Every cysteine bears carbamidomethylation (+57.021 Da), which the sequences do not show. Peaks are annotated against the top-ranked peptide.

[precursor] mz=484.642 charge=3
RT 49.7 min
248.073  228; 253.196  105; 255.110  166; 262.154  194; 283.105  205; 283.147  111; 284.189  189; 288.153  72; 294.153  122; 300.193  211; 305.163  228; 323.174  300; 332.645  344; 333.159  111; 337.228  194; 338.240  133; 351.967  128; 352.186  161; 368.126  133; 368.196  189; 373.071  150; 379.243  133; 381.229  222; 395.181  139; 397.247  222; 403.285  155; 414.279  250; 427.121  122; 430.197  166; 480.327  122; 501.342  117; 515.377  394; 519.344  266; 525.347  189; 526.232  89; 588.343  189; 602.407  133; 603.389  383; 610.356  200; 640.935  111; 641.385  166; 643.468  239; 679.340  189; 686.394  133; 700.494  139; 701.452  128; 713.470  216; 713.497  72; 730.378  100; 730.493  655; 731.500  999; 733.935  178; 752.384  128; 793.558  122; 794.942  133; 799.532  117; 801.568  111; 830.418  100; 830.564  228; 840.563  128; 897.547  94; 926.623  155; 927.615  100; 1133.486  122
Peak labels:
mz,ion
643.468,y5
730.493,y6 +S
926.623,y8 +PV
640.935,y11^2+ +QLL
414.279,y3-17
713.470,y6-17
283.105,b3-17
Top hit: GNQLLPVSLVKRK
Reliability: strong, 90%
Not ruled out: n/a
Modifications: none; Matched intensity: 15%; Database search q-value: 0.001; Stretches of unproven order: G1-N2, Q3-L5, P6-V7, L9-K13

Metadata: Enzyme used for proteolysis: trypsin.